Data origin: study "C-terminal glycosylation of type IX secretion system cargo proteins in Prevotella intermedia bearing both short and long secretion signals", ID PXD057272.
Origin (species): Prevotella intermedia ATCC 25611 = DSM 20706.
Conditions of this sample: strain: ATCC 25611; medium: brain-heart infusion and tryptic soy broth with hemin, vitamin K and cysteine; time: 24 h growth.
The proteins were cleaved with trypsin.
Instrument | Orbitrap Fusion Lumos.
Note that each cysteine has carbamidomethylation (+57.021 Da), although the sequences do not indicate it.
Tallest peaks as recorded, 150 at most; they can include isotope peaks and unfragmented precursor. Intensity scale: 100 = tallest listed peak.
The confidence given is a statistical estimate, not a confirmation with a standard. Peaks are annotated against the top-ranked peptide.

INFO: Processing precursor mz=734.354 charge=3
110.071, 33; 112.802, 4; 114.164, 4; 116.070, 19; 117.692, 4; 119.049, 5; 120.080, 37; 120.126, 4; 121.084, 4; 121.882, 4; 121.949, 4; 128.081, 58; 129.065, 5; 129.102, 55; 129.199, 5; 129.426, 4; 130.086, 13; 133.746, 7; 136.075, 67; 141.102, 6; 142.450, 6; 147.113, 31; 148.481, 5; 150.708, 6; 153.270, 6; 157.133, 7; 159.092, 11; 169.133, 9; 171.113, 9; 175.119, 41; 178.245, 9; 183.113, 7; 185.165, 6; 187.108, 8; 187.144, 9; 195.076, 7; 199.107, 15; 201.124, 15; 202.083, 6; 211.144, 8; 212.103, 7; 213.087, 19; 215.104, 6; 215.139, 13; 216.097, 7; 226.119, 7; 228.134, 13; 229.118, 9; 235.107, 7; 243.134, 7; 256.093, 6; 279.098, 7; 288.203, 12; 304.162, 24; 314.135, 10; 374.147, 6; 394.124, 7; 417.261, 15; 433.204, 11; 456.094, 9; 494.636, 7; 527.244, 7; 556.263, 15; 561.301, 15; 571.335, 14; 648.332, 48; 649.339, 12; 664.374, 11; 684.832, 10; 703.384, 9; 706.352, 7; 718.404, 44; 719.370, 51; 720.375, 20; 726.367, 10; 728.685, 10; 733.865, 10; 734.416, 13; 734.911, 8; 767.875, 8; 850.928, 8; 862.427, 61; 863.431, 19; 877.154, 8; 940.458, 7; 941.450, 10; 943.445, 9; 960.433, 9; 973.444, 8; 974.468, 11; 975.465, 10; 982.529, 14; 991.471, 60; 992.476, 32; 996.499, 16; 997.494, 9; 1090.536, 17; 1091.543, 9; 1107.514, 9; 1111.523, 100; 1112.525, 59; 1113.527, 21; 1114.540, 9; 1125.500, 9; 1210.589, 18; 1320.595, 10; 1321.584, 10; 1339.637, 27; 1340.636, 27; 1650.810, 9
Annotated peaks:
y1+ +R: 175.119
y2+ +E: 304.162
y3+ +E: 433.204
y4+ +K: 561.301
y5+ +S: 648.332
y6+ +A: 719.370
y7+ +E[Methyl]: 862.427
y8+ +E: 991.471
y9+ +V: 1090.536
y11+ +DD: 1320.595
b3+ +IRF: 417.261
b5+ +PG: 571.335
b6+ +F: 718.404
b8+ +YD: 996.499
b9+ +D: 1111.523
b9++: 556.263
b10+ +V: 1210.589
b11+ +E: 1339.637
precursor-NH3+++: 728.685
internal DV-CO: 187.108
internal VE-CO: 201.124
internal DV: 215.104
internal VE: 229.118
internal YD: 279.098
internal YDD: 394.124
imm F: 120.080
imm Y: 136.075
imm F iso1: 121.084
y5+ iso1: 649.339
y6+ iso1: 720.375
y7+ iso1: 863.431
y8+ iso1: 992.476
b8+ iso1: 997.494
y9+ iso1: 1091.543
b9+ iso1: 1112.525
b9+ iso2: 1113.527
b9+ iso3: 1114.540
b11+ iso1: 1340.636
Candidate sequences: {"IRFPGFYDDVEE[Methyl]ASKEER": "90%"}
Chemical formula: C98H145N25O33 | Backbone bonds with an ion: 14 of 17 | Precursor neutral mass: 2200.040 Da